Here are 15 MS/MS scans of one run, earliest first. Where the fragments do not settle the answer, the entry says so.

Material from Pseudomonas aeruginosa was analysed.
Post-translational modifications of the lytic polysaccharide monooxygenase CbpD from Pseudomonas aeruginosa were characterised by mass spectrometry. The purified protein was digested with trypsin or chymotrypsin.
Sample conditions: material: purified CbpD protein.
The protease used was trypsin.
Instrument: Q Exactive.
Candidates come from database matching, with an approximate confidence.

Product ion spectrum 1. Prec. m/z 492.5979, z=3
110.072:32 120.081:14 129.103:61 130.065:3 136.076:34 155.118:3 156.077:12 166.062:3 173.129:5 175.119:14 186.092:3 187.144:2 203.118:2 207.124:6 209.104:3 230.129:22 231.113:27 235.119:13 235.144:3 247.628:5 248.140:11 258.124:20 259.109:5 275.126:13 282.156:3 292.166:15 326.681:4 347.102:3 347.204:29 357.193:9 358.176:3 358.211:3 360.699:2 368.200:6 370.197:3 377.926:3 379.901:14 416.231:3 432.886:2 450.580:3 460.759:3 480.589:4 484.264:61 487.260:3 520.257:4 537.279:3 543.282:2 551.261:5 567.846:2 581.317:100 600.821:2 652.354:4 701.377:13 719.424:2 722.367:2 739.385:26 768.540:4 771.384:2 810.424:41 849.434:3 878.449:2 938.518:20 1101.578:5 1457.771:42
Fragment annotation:
y5 581.317
y4 484.264
y8 810.424
Imm-Y 136.076
Imm-H 110.072
y3 347.204
y7 739.385
y9 938.518
b2-H2O 258.124
int(YK) 292.166
Imm-F 120.081
y1 175.119
int(PH) 235.119
a2 248.140
b3-H2O 357.193
int(PH-CO) 207.124
y10 1101.578
b2-NH3 259.109
y6 652.354
b4-H2O 520.257
y6 2+ 326.681
int(HA) 209.104
y5-H2O 2+ 282.156
b3-NH3 358.176
y7 2+ 370.197
int(KASA) 358.211
y9-H2O 2+ 460.759
b8-NH3 878.449
Potential peptides: {"QFVYKASAPHATR": "confident"}

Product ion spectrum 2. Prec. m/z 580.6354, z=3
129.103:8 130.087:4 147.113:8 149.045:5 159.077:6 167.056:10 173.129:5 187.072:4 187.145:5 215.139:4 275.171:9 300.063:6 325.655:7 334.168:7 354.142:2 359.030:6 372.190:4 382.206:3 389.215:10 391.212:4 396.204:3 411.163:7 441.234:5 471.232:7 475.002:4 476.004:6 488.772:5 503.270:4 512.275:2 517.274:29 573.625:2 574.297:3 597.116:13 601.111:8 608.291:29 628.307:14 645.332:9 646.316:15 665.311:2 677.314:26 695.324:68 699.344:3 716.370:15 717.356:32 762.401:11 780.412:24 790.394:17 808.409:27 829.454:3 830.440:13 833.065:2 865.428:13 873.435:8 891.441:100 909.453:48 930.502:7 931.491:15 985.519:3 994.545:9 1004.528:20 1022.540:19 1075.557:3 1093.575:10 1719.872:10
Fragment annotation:
b8-H2O 891.441
b6 695.324
b8 909.453
y8 717.356
y6 517.274
b5 608.291
b7 808.409
b6-H2O 677.314
a7 780.412
b9-H2O 1004.528
b9 1022.540
b7-H2O 790.394
y7 646.316
y10 931.491
y9 830.440
b10 1093.575
y4 389.215
y3 275.171
a9 994.545
y1 147.113
y1-H2O 129.103
b4 471.232
a2 159.077
int(LT-CO) 187.145
y4-NH3 372.190
y1-NH3 130.087
int(LT) 215.139
b2 187.072
precursor-H2O 3+ 574.297
b10-H2O 1075.557
Potential peptides: {"DAQRHSLTLAQ(deam)GANGAK via the M+1 peak": "leaning", "DAQRHSLTLAQGANGAK via the M+2 peak": "doubtful"}

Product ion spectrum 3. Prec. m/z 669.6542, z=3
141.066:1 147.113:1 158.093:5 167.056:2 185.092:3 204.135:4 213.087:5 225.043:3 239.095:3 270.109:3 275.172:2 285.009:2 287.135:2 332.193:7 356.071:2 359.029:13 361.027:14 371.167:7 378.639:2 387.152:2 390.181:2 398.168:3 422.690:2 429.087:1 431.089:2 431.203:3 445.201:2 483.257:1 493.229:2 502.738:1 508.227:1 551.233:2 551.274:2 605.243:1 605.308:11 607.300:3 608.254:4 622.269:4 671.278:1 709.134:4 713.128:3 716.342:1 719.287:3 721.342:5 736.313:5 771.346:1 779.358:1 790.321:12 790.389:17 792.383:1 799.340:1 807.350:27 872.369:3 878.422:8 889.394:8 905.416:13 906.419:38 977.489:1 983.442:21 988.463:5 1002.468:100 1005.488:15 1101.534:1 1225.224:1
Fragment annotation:
y10 1002.468
b9 906.419
b8 807.350
y8 790.389
b10 1005.488
y9 905.416
b8-NH3 790.321
y6 605.308
b9-NH3 889.394
a9 878.422
y4 332.193
int(PD) 213.087
b7 736.313
a2 158.093
b10-NH3 988.463
y2 204.135
b6 608.254
b7-NH3 719.287
int(PDGQ) 398.168
int(PDG) 270.109
int(PD-CO) 185.092
b9-NH3 2+ 445.201
y11 2+ 551.274
y10-NH3 2+ 493.229
y3 275.172
y11 1101.534
a8 779.358
a10 977.489
y7-NH3 716.342
int(PDGQLC(cam)) 671.278
y1 147.113
Potential peptides: {"NANGNHQAVVPDGQLC(cam)GAGK": "confident"}

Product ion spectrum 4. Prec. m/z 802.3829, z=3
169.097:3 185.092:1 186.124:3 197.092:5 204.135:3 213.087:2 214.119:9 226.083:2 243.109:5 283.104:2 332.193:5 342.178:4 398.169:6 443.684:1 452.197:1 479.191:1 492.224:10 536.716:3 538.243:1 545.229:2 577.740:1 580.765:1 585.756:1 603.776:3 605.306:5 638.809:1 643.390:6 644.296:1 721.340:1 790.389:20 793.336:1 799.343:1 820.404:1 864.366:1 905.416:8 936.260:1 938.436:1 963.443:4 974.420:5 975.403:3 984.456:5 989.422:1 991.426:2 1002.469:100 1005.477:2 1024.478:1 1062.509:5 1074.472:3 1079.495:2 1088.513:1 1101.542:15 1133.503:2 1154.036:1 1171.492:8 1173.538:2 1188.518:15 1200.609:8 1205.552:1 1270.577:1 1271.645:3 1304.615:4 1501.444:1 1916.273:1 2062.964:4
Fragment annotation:
y10 1002.469
y8 790.389
y11 1101.542
b12-NH3 1188.518
y5 492.224
b2 214.119
y12 1200.609
y9 905.416
int(PDGQ) 398.169
int(NQ) 243.109
y10-H2O 984.456
y4 332.193
y6 605.306
b2-NH3 197.092
b13 1304.615
b3 342.178
y13 1271.645
y2 204.135
a2 186.124
int(PD) 213.087
b12 1205.552
b10-NH3 989.422
int(PD-CO) 185.092
y19-NH3 2+ 938.436
b13-NH3 2+ 644.296
Potential peptides: {"VNQGNANGNHQAVVPDGQLC(cam)GAGK": "confident"}

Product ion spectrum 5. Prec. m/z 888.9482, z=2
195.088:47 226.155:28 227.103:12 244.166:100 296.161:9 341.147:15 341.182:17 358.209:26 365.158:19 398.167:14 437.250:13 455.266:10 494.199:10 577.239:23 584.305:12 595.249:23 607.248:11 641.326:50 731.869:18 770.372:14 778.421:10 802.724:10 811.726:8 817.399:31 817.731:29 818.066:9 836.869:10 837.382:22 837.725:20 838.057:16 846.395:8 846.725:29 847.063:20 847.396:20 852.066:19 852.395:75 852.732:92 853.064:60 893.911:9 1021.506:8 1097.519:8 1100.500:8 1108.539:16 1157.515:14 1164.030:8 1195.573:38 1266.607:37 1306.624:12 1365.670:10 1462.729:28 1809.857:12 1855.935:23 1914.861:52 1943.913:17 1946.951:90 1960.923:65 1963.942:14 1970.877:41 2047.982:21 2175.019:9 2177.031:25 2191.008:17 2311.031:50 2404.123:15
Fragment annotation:
y10 1195.573
y11 1266.607
y13 1462.729
y13 2+ 731.869
y9 1108.539
y3 437.250
y12 1365.670
y6 778.421
y8 1021.506
Potential peptides: {"GAVSPVASSQDNQVYVR": "fairly confident"}

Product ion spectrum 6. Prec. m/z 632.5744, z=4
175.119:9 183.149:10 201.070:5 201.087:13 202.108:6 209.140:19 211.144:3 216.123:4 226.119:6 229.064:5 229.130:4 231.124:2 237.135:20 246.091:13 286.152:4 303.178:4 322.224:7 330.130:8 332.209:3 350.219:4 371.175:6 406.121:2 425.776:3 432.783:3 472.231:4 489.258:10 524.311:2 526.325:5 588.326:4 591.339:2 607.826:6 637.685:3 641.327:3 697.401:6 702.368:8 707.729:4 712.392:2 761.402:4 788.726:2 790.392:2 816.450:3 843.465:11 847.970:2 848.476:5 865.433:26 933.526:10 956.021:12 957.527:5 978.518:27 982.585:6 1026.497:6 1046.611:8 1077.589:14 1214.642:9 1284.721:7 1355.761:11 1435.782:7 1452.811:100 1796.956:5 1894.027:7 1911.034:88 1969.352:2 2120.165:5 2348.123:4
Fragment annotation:
y16 1911.034
y7 978.518
y6 865.433
int(HV) 237.135
int(HV-CO) 209.140
y8 1077.589
b2 246.091
y16 2+ 956.021
y14 2+ 843.465
int(PL-CO) 183.149
y3 489.258
y1 175.119
y9 1214.642
y5 702.368
y16-NH3 1894.027
int(PQ) 226.119
y9 2+ 607.826
int(C(cam)PL) 371.175
b2-NH3 229.064
y15-NH3 1796.956
y2-NH3 286.152
y2 303.178
int(HVI) 350.219
y4 588.326
y18 3+ 707.729
y3-NH3 472.231
y16 3+ 637.685
int(PL) 211.144
b3 406.121
Potential peptides: {"MNC(cam)PLPQGKTGKHVIYNVWQR via the M+1 peak": "fairly confident", "MNC(cam)PLPQ(deam)GKTGKHVIYNVWQR": "doubtful"}

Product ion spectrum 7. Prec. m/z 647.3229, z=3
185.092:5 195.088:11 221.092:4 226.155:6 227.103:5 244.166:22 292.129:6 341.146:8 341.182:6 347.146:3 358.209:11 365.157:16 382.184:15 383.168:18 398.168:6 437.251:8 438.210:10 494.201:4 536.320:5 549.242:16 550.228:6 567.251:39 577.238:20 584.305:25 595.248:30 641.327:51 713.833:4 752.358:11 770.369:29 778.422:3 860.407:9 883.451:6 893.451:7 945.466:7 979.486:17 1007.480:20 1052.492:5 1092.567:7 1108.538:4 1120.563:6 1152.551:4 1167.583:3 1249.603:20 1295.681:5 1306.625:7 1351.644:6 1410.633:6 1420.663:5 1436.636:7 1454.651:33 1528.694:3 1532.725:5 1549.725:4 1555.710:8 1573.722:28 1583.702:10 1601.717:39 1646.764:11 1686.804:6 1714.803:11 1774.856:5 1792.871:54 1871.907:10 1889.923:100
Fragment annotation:
y3 437.251
y7 893.451
b3 292.129
y4 536.320
y14-NH3 1532.725
b2 221.092
y9 1108.538
y6 778.422
Potential peptides: {"YGAVSPVASSQDNQVYVR": "fairly confident"}

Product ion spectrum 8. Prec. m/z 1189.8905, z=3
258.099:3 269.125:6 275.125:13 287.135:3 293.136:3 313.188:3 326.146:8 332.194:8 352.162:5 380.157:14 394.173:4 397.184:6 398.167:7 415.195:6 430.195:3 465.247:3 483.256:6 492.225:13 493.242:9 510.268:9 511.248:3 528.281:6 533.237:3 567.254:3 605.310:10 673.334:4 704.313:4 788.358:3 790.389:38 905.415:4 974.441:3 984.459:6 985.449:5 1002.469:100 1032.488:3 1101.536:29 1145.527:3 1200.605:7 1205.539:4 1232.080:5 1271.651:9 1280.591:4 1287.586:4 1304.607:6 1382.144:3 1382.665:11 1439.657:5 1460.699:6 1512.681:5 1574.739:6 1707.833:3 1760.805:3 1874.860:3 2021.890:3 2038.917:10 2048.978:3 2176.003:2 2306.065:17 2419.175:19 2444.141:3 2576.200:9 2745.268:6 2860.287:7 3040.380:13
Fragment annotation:
y10 1002.469
y8 790.389
y11 1101.536
y23 2306.065
y29 3040.380
y5 492.225
y14-NH3 1382.665
y6 605.310
y13 1271.651
y26 2576.200
b6-H2O 510.268
y4 332.194
b4-H2O 326.146
b5-NH3 398.167
y12 1200.605
y28-NH3 2860.287
b5 415.195
y10-H2O 984.459
int(GTQ-H2O) 269.125
y27-NH3 2745.268
b5-H2O 397.184
b6 528.281
y10-NH3 985.449
y9 905.415
b7-H2O 673.334
b6-NH3 511.248
b8-H2O 788.358
int(QAL) 313.188
y21 2+ 1032.488
y25-H2O 2444.141
y17 1707.833
b9-H2O 974.441
int(GTQ) 287.135
Potential peptides: {"GGTQALYDWNGVNQGNANGNHQAVVPDGQLC(cam)GAGK": "fairly confident"}

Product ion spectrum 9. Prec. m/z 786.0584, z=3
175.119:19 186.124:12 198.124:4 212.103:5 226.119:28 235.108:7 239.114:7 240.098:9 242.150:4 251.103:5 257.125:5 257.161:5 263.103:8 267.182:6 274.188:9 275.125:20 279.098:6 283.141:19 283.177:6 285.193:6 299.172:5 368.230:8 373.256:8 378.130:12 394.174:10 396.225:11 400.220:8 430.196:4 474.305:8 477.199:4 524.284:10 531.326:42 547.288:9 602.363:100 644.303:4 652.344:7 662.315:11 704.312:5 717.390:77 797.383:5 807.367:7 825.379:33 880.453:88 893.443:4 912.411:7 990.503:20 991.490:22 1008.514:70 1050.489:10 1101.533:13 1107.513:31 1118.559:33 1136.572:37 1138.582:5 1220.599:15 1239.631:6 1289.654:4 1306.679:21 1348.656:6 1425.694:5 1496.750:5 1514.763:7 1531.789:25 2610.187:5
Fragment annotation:
y6 602.363
y8 880.453
y7 717.390
y9 1008.514
y5 531.326
y10 1136.572
y10-H2O 1118.559
b7 825.379
b10 1107.513
int(PQ) 226.119
y14 1531.789
y9-NH3 991.490
y12 1306.679
y9-H2O 990.503
int(PQG) 283.141
y1 175.119
b11 1220.599
b2 186.124
int(DFD) 378.130
b6 662.315
int(PQGL) 396.225
int(PQGLQ) 524.284
b9 1050.489
y2 274.188
b5 547.288
b4 400.220
y3 373.256
int(DF) 263.103
y4 474.305
int(PQGLQQ) 652.344
y14-NH3 1514.763
int(DF-CO) 235.108
b7-H2O 807.367
b3 285.193
b3-H2O 267.182
int(DY) 279.098
b12 1348.656
a7 797.383
int(QGL) 299.172
y2-NH3 257.161
int(QQ) 257.125
int(DY-CO) 251.103
int(LQ) 242.150
int(PQ-CO) 198.124
y12-NH3 1289.654
b6-H2O 644.303
int(VDFD) 477.199
Potential peptides: {"GKVDFDYPQGLQQYDAGTVVR": "confident"}

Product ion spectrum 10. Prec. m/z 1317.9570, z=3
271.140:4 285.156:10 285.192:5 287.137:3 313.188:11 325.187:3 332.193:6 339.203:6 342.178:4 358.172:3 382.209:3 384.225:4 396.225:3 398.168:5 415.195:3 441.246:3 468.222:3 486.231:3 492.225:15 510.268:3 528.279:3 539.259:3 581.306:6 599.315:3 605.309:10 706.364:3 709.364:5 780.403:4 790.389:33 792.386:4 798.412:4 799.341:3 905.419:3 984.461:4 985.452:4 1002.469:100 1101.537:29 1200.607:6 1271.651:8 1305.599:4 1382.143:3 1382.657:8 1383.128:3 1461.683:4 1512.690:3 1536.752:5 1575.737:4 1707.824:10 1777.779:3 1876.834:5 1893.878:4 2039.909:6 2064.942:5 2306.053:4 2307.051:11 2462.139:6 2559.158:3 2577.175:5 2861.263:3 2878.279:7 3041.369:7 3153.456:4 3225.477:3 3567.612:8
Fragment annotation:
y10 1002.469
y8 790.389
y11 1101.537
y5 492.225
b4 313.188
y23 2307.051
y6 605.309
y17 1707.824
y13 1271.651
y28 2878.279
y29 3041.369
y4 332.193
b8-H2O 581.306
y12 1200.607
y21 2064.942
y26 2577.175
int(PDGQ) 398.168
b9-H2O 709.364
y15 1536.752
a4 285.192
b10-H2O 780.403
b5 384.225
int(VNQ) 342.178
b10 798.412
y19 1893.878
y10-H2O 984.461
int(NGV) 271.140
y28-NH3 2861.263
y9 905.419
y31 3225.477
y27 2+ 1382.143
y26-H2O 2559.158
int(GTQ) 287.137
b8 599.315
int(GTQA) 358.172
b6 441.246
Potential peptides: {"AAVAAGGTQALYDWNGVNQGNAN(deam)GNHQAVVPDGQLC(cam)GAGK": "fairly confident"}

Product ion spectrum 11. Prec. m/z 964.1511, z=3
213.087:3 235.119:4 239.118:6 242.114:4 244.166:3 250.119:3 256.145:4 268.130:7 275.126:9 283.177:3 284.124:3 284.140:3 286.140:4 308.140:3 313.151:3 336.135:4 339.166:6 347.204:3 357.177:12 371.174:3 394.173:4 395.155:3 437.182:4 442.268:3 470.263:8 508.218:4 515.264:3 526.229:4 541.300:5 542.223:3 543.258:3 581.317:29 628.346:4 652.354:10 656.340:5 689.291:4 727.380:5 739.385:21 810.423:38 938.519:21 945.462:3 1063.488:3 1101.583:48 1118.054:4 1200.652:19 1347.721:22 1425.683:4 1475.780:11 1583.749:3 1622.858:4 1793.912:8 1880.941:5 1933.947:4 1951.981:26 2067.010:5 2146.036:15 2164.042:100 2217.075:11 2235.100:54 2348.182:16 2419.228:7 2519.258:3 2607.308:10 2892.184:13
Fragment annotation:
y21 2235.100
y10 1101.583
y8 810.423
y5 581.317
y18 1951.981
y12 1347.721
y7 739.385
y9 938.519
y11 1200.652
y22 2348.182
y20-H2O 2146.036
int(PSTA) 357.177
y13 1475.780
y21-H2O 2217.075
y6 652.354
y25 2607.308
int(PSTAI) 470.263
y16 1793.912
y23 2419.228
int(PST-H2O) 268.130
b7 727.380
int(PSTAIA) 541.300
y19 2067.010
b6 656.340
y17 1880.941
int(PST) 286.140
a6 628.346
y14 1622.858
y21 2+ 1118.054
a2 256.145
int(PH) 235.119
b3 371.174
int(PD) 213.087
y3 347.204
int(APD) 284.124
b2 284.140
a5 515.264
b5 543.258
int(PDASGN) 542.223
Potential peptides: {"WPSTAIAPDASGNFQFVYKASAPHATR": "confident"}

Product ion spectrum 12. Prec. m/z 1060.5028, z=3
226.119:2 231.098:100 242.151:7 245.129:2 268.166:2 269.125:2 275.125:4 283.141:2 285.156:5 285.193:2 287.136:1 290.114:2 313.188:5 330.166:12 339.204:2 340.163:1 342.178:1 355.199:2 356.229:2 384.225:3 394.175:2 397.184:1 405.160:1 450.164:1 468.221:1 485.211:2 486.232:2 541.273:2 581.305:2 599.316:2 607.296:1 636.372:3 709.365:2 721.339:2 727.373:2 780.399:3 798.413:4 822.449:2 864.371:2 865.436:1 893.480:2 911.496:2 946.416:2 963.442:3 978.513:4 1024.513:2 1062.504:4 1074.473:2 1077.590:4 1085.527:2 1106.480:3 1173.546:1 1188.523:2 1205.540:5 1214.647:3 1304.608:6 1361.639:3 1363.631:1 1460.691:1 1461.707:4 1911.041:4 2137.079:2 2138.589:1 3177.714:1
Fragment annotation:
y2 231.098
y3 330.166
b3 242.151
b4 313.188
b10 798.413
b5 384.225
b10-H2O 780.399
b9-H2O 709.365
b8-H2O 581.305
b11-H2O 893.480
a4 285.193
a5 356.229
b8 599.316
b11 911.496
int(GTQ-H2O) 269.125
b9 727.373
int(VNQ) 342.178
int(GTQ) 287.136
Potential peptides: {"AAVAAGGTQALYDWNGVNQGNANGNHQAVVPD": "fairly confident"}

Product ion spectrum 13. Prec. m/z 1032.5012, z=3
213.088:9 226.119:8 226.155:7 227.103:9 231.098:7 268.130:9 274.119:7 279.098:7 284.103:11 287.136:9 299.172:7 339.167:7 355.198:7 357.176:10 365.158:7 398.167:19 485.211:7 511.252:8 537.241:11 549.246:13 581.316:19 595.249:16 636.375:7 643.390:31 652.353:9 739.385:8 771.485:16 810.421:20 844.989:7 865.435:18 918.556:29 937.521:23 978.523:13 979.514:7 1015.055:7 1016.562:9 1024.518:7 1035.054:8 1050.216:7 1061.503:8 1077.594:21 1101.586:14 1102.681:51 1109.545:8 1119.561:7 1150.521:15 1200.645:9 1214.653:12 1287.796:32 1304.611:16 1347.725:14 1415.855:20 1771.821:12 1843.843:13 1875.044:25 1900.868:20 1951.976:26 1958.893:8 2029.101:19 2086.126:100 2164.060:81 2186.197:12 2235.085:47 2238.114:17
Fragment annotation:
y20 2164.060
y21 2235.085
y18 1951.976
y8 810.421
y5 581.316
y12 1347.725
y10 1101.586
int(PSTA) 357.176
y6 652.353
y11 1200.645
y21-NH3 2+ 1109.545
y7 739.385
Potential peptides: {"SDWPSTAIAPDASGNFQFVYKASAPHATR via the M+3 peak": "fairly confident"}

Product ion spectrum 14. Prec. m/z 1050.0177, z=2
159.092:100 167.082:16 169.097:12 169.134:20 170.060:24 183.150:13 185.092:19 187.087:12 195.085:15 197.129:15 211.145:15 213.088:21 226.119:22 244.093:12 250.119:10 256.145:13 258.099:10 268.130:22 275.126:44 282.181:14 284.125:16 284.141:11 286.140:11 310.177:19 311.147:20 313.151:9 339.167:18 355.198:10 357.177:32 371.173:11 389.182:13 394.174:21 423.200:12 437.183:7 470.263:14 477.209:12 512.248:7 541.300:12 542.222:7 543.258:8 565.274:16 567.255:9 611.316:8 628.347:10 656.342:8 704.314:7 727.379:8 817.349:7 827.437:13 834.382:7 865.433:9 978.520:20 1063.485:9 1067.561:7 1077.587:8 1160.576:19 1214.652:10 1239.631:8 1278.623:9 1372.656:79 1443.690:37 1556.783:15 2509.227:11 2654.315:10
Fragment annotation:
Imm-W 159.092
y12 1372.656
y13 1443.690
int(PSTA) 357.177
int(PST-H2O) 268.130
y10 1160.576
y2 310.177
int(APD) 284.125
y14 1556.783
int(IAP) 282.181
int(PSTAI) 470.263
a2 256.145
int(PSTAIA) 541.300
int(PST) 286.140
b3 371.173
b2 284.141
a6 628.347
b6 656.342
b7 727.379
b5 543.258
int(PDASGN) 542.222
Potential peptides: {"WPSTAIAPDASGNFQFVYK": "fairly confident"}

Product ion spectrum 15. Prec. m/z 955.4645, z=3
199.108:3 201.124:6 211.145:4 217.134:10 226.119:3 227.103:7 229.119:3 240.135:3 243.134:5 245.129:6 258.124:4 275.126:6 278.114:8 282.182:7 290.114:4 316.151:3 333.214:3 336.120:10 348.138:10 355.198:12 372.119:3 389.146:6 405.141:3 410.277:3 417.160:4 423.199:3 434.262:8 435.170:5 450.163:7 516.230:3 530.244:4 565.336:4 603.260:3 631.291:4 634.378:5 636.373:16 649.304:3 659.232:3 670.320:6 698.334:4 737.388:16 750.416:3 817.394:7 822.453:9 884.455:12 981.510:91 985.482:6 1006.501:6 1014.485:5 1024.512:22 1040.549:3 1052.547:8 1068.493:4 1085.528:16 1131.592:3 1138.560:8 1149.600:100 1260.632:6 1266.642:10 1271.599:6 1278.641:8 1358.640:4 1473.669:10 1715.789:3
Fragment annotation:
y11 1149.600
y9 981.510
int(PEKPLA) 636.373
b10 1085.528
y7 737.388
y8 884.455
int(PEK) 355.198
b13 1473.669
int(PF-CO) 217.134
b3 336.120
int(PFC) 348.138
y12 1278.641
int(YN) 278.114
y10 1052.547
y4 434.262
b4 450.163
int(PLA) 282.182
int(PE) 227.103
int(WSD) 389.146
y12-H2O 1260.632
int(PLAWSD) 670.320
b11 1271.599
int(PF) 245.129
int(SI) 201.124
y6 634.378
int(LE) 243.134
b9 1014.485
int(PFCS) 435.170
int(PL) 211.145
int(PEKPL) 565.336
int(AW) 258.124
b10-NH3 1068.493
b12 1358.640
int(DL) 229.119
y11-H2O 1131.592
int(PFCSIT) 649.304
b15 1715.789
int(PAPFC) 516.230
b6-NH3 659.232
int(KPLA) 410.277
int(SDL) 316.151
int(PAPFCS) 603.260
int(PE-CO) 199.108
y3 333.214
Potential peptides: {"DGYNPEKPLAWSDLEPAPFCSITSVK": "confident"}